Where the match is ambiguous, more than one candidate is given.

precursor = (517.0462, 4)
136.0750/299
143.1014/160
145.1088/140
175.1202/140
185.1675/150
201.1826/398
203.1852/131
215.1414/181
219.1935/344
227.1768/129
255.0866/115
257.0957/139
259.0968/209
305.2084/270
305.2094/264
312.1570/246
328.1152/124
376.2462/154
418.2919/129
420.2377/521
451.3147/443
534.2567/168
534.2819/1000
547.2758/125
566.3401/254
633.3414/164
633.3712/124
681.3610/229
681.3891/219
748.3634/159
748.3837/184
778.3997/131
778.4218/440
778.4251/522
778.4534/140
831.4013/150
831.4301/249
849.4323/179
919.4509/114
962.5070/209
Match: [iTRAQ8plex]-DNVDTLIVIPN[Deamidated]DK[iTRAQ8plex]
Confidence in the match: confident
Elemental formula: C77[13C]14H153N21[15N]2O30; Error: -0.3 ppm; Intensity explained: 46%; Neutral mass: 2064.156 Da; Residues the ladder does not order: I7-I9
Assigned peaks: 227.1768 [internal LI], 305.2094 [whole tag], 328.1152 [internal PN[Deamidated]D], 420.2377 [b1+], 451.3147 [y1+], 534.2819 [b2+], 566.3401 [y2+], 633.3414 [b3+], 681.3610 [y3+], 748.3837 [b4+], 778.4251 [y4+], 831.4013 [b5-H2O+], 849.4323 [b5+], 962.5070 [b6+]

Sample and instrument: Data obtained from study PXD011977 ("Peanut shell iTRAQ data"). Taxonomy: Arachis hypogaea. Experimental condition: run type: fraction series; material: shell; extract: high-pH reversed-phase peptide fraction; itraq channels: mixed treatment conditions. Digestion protease: trypsin. Data acquired on TripleTOF 5600.